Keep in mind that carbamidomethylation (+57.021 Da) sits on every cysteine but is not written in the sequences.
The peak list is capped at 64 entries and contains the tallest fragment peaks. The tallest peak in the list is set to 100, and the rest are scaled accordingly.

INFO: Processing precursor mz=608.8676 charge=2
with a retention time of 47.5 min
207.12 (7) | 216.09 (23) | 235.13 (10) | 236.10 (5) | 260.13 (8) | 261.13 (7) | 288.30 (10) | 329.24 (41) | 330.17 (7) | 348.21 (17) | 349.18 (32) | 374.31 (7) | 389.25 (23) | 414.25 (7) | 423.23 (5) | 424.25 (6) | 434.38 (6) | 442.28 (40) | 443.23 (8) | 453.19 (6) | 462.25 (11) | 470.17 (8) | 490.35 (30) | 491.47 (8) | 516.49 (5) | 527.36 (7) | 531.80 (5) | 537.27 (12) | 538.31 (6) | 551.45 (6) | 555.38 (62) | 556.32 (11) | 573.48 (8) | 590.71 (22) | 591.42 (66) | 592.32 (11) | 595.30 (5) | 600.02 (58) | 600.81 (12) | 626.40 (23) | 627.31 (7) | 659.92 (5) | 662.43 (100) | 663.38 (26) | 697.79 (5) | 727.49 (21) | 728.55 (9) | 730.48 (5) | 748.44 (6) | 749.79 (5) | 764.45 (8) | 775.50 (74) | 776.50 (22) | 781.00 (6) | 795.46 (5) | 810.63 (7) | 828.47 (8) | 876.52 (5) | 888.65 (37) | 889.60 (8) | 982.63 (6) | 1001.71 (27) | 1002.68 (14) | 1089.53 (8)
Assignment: SQLLIATTTLR
Match probability: 0.99
PTMs: none | Theoretical neutral mass: 1215.7187 Da | Intensity explained: 75% | Bond coverage: 8 of 10
Annotated peaks: b2 (216.09), y2 (288.30), b3 (329.24), y3 (389.25), a4 (414.25), b4-H2O (424.25), b4 (442.28), b4 13C (443.23), y4 (490.35), y4 13C (491.47), a5 (527.36), b5 (555.38), b5 13C (556.32), y5-H2O (573.48), y5 (591.42), y5 13C (592.32), prec-H2O²⁺ (600.02), b6 (626.40), b6 13C (627.31), y6 (662.43), y6 13C (663.38), b7 (727.49), b7 13C (728.55), y7 (775.50), y7 13C (776.50), b8-H2O (810.63), b8 (828.47), y8 (888.65), y8 13C (889.60), y9 (1001.71), y9 13C (1002.68)

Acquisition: In terms of species, the sample is from Cutibacterium granulosum DSM 20700. enzyme=trypsin. Spectra from Orbitrap Fusion Lumos, fragmentation method CID. MS2 resolution: low (0.5 m/z tolerance).